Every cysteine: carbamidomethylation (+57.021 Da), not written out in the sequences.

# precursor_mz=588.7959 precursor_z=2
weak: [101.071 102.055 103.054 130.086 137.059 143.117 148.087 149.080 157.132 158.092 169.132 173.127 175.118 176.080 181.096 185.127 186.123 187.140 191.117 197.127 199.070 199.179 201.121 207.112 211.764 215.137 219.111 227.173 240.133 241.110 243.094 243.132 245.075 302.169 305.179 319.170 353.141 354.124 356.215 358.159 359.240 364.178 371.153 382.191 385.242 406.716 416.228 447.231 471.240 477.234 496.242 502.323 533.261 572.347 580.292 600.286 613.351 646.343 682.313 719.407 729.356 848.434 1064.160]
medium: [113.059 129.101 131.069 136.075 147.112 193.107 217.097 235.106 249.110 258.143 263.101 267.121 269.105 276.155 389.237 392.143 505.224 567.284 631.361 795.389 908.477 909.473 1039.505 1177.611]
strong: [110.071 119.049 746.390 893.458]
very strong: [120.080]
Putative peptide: HMLIDATYGR - 99%
Modifications: none; Matched intensity: 21%; Bonds covered: 7 of 9; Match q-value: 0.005; Measured neutral mass: 1175.577 Da; Order not fixed by the main ion series: T7-G9
Fragment ions:
110.071  immonium H
136.075  immonium Y
158.092  y1-17
175.118  y1
241.110  a2
269.105  b2
364.178  b3-18
382.191  b3
496.242  y4
567.284  y5
580.292  prec-17^2+
682.313  y6
795.389  y7
908.477  y8
909.473  y8 isotope
1039.505  y9

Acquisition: Digestion: trypsin. Acquisition was done on Q Exactive. Charge deconvolution was applied to those fragments whose charge was readable.